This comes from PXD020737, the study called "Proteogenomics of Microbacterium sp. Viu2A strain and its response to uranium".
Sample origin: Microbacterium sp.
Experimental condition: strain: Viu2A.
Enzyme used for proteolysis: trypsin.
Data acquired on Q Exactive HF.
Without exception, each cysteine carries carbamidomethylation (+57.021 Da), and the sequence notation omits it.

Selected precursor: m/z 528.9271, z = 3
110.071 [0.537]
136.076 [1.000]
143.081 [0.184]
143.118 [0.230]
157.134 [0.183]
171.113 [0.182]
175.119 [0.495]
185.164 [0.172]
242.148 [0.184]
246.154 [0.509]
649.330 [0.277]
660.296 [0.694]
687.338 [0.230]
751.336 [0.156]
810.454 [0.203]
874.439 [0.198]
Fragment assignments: imm. H = 110.071 | imm. Y = 136.076 | y1 = 175.119 | y2 = 246.154 | b6 = 649.330 | y6 = 660.296
Match: HVDSPLYLPSDDAR
Probability: 0.90
PTMs: none | Formula: C69H105N19O24 | Share of listed intensity explained: 65% | Order taken from the database: H1-L6, Y7-L8, P9-D12